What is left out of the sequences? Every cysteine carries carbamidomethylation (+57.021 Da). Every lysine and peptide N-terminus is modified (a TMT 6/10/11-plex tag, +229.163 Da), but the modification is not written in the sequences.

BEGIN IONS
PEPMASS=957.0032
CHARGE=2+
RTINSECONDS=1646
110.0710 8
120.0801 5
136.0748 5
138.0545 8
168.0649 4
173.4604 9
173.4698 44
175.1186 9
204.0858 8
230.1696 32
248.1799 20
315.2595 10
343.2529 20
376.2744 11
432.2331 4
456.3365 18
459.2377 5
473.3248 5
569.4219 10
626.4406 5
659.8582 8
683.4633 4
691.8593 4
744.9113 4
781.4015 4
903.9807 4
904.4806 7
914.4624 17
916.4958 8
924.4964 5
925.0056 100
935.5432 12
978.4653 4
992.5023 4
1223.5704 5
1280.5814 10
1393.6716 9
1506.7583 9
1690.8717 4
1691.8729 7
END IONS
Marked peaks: Imm-H at 110.0710 | y1 at 175.1186 | cleaved tag at 230.1696 | a1 at 315.2595 | b1 at 343.2529 | y3 at 432.2331 | b2 at 456.3365 | b3 at 569.4219 | b4 at 626.4406 | b5 at 683.4633 | b11++ at 691.8593 | y8-CH4SO at 914.4624 | parent-CH4SO++ at 925.0056 | b7 at 935.5432 | y8 at 978.4653 | y11-CH4SO at 1223.5704 | y12-CH4SO at 1280.5814 | y13-CH4SO at 1393.6716 | y14-CH4SO at 1506.7583
Rank 1: IILGGHDWGGM(ox)VAWR
Confidence: 99%
Mods: oxidation on M11 | Formula: C85[13C]4H134N23[15N]O21S | Calculated monoisotopic mass: 1911.9981 Da | Mass error: -3.2 ppm | Backbone bonds with an ion: 9 of 14 | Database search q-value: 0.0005 | Taxon: Chaetomium thermophilum

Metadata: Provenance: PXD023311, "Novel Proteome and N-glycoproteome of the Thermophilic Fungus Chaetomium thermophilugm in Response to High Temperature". The sample was taken from Thermochaetoides thermophila. Conditions of this sample: strain: CGMCC 3.17990; material: mycelium; medium: CCM medium; time: 3 days growth; temperature: 30, 50 and 55 °C mixed in one TMT set; fraction: 8. Digestion was done with trypsin. MS instrument: Q Exactive Plus | fragmentation: HCD.